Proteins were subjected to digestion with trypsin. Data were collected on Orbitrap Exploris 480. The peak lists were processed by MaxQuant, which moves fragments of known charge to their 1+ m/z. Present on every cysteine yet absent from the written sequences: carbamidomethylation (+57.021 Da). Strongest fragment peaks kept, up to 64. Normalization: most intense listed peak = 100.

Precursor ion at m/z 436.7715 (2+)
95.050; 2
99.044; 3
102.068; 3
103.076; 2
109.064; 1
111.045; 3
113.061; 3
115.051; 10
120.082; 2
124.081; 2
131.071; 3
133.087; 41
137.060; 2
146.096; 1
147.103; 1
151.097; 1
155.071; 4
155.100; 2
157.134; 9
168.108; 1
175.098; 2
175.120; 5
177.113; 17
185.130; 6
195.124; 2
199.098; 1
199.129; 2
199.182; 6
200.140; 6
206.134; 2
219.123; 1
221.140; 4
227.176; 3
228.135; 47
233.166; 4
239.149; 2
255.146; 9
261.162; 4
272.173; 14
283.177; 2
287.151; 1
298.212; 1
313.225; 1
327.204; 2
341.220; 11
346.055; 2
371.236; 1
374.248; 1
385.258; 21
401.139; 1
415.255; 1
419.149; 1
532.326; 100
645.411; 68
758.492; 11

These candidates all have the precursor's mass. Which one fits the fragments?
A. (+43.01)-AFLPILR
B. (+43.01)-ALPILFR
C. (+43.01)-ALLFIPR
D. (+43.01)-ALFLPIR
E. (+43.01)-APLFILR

Best fit: C
Matches among the b and y ions: 3 for A, 5 for B, 9 for C, 6 for D and 3 for E.

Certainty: 85%
Peak assignments: y1+ +R 175.120 | y2+ +P 272.173 | y3+ +I 385.258 | y4+ +F 532.326 | y5+ +L 645.411 | y6+ +L 758.492 | b1+ +(+43.01)-A 115.051 | b2+ +L 228.135 | b3+ +L 341.220 | y2-NH3+ 255.146 | y6-NH3++ 371.236 | a2+ 200.140 | a3+ 313.225 | internal LL-CO 199.182 | internal LL 227.176 | internal LF-CO 233.166 | internal LF 261.162 | internal LLF 374.248 | imm(F) 120.082